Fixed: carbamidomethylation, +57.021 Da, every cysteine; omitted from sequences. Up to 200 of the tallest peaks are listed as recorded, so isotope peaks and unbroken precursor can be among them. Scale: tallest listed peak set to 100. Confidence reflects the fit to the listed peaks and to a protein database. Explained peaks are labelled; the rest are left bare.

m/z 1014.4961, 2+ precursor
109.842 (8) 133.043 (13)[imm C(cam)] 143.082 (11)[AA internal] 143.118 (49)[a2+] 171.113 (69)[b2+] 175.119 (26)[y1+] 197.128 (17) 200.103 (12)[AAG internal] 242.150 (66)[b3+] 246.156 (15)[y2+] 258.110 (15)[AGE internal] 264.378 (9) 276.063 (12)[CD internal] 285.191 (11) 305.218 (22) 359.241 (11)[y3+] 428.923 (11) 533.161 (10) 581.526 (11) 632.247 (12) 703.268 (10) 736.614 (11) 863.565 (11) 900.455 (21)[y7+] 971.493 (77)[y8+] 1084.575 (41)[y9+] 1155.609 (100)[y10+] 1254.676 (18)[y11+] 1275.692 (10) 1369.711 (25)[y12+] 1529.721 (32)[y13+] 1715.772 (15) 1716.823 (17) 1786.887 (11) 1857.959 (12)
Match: AVAAGECDVAIANTYYIAR 99%
Formula: C88H138N24O29S; Monoisotopic mass: 2026.9782 Da; Error: -0.3 ppm; Explained intensity: 75%; Bonds covered: 12 of 18; Source protein: ABC-type transporter, periplasmic component: FeTfamily (H16_A0759, Q0KDL4); Neutral mass: 2026.978 Da; Residues whose order the peaks leave open: A1-V2, A4-E6, N13-Y16

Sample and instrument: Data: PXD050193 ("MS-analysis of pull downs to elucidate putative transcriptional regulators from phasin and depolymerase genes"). Derived from Cupriavidus necator H16. Sample conditions: strain: Re2058/pCB113 (derived from H16); material: promoter pull-down eluate from crude protein extract; medium: mineral salts medium with canola oil and urea; treatment: promoter DNA pull-down. The protease here was trypsin. What were the spectra measured on? Q Exactive HF. The peak lists were processed by MaxQuant, which moves fragments of known charge to their 1+ m/z.